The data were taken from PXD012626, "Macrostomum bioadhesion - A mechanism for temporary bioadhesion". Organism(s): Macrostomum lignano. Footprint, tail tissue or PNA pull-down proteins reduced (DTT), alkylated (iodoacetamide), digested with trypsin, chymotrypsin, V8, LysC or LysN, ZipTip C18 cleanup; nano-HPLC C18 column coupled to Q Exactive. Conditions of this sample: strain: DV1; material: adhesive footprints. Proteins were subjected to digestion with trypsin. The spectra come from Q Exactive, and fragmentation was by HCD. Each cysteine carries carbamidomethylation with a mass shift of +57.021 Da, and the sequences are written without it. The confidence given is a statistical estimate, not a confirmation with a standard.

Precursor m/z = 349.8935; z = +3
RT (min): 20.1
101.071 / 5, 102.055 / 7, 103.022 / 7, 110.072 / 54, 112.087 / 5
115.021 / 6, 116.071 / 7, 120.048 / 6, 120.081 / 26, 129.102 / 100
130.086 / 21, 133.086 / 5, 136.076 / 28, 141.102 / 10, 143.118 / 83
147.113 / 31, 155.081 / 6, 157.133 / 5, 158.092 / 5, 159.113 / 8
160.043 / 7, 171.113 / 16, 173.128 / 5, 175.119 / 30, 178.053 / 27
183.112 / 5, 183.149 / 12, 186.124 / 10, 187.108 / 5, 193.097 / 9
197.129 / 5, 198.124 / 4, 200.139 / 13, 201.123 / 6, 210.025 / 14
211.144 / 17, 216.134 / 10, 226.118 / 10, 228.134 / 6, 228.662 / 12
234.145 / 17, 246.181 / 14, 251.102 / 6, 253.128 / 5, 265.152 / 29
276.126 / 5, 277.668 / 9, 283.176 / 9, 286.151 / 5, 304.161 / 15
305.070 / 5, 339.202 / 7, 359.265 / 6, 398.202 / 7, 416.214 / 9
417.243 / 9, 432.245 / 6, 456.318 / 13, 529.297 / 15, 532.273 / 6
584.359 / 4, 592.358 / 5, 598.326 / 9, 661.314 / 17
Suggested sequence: KNIVHPLVK
ID confidence: 0.99
Formula: C49H86N14O11
Theoretical neutral mass: 1046.6600 Da
Share of listed intensity explained: 31%
Backbone bonds with an ion: 4 of 8
Residues whose order the peaks leave open: K1-H5
What each peak is: 129.102 -> y1-H2O; 110.072 -> immonium H; 147.113 -> y1; 130.086 -> y1-NH3; 246.181 -> y2; 456.318 -> y4; 228.662 -> y4 2+; 226.118 -> b2-NH3; 339.202 -> b3-NH3; 359.265 -> y3; 592.358 -> b5